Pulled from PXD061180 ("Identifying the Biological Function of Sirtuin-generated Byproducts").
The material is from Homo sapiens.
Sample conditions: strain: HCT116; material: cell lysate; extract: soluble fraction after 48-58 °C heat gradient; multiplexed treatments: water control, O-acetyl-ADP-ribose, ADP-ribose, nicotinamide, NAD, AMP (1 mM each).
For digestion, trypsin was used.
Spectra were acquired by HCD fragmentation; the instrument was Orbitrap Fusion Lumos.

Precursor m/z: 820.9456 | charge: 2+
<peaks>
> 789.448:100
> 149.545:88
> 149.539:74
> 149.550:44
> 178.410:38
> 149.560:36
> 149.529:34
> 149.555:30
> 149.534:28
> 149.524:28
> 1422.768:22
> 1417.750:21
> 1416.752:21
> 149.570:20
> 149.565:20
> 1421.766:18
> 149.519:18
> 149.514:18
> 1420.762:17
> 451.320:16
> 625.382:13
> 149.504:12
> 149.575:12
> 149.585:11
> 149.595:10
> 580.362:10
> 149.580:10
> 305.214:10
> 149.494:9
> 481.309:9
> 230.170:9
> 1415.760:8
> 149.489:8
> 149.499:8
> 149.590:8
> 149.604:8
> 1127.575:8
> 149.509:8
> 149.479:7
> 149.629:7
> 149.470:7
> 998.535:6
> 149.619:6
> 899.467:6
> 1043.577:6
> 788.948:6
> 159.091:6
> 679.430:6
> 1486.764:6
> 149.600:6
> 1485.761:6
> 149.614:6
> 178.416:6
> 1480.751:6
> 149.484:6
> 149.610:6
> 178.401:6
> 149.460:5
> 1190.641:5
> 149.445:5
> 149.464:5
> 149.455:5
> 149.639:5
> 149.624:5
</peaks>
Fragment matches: 451.320 y_1 +K(tmtpro) | 580.362 y_2 +E | 679.430 y_3 +V | 788.948 parent-CH4SO(2+) | 305.214 whole tag
Best match: (tmtpro)-M(ox)FSFEVEK(tmtpro) - 30%; else something unlisted - 70%
Neutral mass: 1639.877 Da